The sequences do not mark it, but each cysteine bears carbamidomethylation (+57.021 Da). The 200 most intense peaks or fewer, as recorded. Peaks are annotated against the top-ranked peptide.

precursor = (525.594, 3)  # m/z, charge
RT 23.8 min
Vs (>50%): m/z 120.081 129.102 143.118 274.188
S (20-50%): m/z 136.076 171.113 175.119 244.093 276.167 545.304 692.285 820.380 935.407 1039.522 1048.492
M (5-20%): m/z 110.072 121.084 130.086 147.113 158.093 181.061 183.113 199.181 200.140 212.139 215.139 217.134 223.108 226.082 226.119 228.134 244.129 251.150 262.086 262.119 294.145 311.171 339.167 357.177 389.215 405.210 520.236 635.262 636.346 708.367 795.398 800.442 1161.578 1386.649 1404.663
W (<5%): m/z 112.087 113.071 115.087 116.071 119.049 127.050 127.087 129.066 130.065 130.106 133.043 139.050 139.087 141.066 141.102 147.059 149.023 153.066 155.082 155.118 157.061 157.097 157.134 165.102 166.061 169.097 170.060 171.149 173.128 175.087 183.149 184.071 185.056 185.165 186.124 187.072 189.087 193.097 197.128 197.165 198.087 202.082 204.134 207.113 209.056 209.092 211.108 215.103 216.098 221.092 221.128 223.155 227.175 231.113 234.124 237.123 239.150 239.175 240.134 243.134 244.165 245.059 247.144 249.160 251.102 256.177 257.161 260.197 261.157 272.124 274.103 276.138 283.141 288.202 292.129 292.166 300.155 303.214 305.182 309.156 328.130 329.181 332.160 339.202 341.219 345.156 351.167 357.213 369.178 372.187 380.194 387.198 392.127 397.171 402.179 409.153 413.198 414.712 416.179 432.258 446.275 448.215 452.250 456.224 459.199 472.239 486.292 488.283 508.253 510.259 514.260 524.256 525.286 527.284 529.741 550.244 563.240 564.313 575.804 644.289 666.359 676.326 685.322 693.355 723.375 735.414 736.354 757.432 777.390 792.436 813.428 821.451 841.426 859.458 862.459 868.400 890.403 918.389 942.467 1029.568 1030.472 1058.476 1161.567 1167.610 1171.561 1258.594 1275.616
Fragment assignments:
| m/z | ion |
|---|---|
| 143.118 | a2 |
| 692.285 | y6 |
| 935.407 | y8 |
| 820.380 | y7 |
| 1048.492 | y9 |
| 175.119 | y1 |
| 276.167 | y2 |
| 171.113 | b2 |
| 520.236 | y4 |
| 405.210 | y3 |
| 357.177 | internal-LEN |
| 339.167 | internal-LEN-H2O |
| 635.262 | y5 |
| 158.093 | y1-NH3 |
| 1404.663 | y12 |
| 1161.578 | y10 |
| 1386.649 | y12-H2O |
| 402.179 | y7-NH3^2 |
| 1275.616 | y11 |
| 918.389 | y8-NH3 |
| 300.155 | b3 |
| 416.179 | internal-DKGD |
| 459.199 | y8-H2O^2 |
| 387.198 | y3-H2O |
| 112.087 | immonium R-NH3 |
| 341.219 | internal-NIL |
| 397.171 | b4-NH3 |
| 357.213 | internal-LDK |
| 527.284 | b5 |
| 1030.472 | y9-H2O |
| 1258.594 | y11-NH3 |
| 510.259 | b5-NH3 |
Peptide candidates:
1) GLENILDKGDDETR (0.99)
Formula: C64H107N19O27; Calculated monoisotopic mass: 1573.7584 Da; From protein: Armadillo repeat protein (PF3D7_1456700, Q8IKR2); Position in protein: 616-629; Species: Plasmodium falciparum; Neutral mass: 1573.760 Da

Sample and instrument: Taxon: Plasmodium falciparum 3D7. Conditions of this sample: strain: 3D7; genotype: PfMed31 HA-tagged; treatment: bait: PfMed31-HA. Protease: trypsin. The spectra were recorded on Q Exactive.